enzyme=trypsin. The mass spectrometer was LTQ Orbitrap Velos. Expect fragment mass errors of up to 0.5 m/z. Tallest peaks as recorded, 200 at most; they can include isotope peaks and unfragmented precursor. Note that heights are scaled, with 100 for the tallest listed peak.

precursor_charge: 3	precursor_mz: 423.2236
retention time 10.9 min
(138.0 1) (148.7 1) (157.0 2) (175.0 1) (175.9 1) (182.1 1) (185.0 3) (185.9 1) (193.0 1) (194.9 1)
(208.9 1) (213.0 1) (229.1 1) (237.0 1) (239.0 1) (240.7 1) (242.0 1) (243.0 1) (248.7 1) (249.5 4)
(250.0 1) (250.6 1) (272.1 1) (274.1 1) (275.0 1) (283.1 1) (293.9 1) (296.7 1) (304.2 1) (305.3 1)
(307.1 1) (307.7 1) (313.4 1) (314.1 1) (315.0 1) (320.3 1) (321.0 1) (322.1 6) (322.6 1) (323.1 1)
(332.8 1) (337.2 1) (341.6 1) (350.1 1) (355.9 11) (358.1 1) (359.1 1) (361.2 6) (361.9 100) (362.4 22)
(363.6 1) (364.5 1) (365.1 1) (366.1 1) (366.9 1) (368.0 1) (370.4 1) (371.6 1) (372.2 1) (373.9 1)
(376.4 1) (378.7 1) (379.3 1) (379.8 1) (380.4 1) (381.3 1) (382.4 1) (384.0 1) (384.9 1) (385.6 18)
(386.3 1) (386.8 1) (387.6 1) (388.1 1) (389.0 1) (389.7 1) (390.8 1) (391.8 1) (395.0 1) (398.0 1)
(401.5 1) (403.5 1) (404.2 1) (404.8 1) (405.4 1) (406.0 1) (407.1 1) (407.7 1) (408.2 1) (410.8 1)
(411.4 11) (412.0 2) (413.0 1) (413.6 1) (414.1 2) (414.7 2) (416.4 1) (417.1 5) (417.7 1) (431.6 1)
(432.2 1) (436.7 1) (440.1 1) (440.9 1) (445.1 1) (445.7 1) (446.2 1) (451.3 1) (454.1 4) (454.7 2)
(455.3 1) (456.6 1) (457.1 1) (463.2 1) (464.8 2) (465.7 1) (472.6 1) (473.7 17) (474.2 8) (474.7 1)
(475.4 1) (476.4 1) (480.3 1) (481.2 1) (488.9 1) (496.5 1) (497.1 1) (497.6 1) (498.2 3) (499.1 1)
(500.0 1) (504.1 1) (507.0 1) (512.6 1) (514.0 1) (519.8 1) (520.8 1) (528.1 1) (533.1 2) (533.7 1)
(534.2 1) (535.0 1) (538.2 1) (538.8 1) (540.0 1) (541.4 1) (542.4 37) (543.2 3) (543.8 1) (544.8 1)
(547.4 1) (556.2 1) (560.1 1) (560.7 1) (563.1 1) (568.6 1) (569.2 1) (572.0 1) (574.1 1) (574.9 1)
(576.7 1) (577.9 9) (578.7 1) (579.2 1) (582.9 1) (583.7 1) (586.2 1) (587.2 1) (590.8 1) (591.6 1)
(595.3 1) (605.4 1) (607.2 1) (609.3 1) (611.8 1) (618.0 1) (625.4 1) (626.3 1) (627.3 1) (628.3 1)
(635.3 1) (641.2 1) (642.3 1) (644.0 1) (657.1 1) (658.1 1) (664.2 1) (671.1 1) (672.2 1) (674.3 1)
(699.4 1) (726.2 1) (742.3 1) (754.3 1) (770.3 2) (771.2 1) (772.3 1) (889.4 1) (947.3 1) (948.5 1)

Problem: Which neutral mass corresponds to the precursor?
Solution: Evaluating 3 × (m/z − 1.00728) gives 1266.649 Da.

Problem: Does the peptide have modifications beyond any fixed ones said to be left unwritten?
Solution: No, none.

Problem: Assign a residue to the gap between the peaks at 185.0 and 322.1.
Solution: The spacing of 137.1 matches histidine (H), whose residue mass is 137.1.

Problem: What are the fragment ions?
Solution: y4+ = 498.2 | y4++ = 249.5 | y8++ = 473.7 | y9++ +H = 542.4 | y9+++ = 361.9 | y10++ +A = 577.9 | b2+ +IA = 185.0 | b3+ +H = 322.1 | b7+ = 770.3 | b8++ +H = 454.1 | y8-H2O++ = 464.8 | y9-H2O+++ = 355.9 | b7++ or y10+++ = 385.6 | precursor-H2O+++ = 417.1 | y4+ 13C = 499.1 | b7+ 13C = 771.2

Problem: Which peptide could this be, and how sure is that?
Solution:
1. IAHGYVEHSVR	0.99

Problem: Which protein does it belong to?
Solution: Haptoglobin (HP, P00738), residues 39 to 49.

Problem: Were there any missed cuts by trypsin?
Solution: Zero missed sites.

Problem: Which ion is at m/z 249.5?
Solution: What appears at m/z 249.5 is y4++, namely the last 4 residues (HSVR), charge 2+.

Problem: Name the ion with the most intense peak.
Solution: That's y9+++ at m/z 361.9, in other words the last 9 residues (HGYVEHSVR), charge 3+.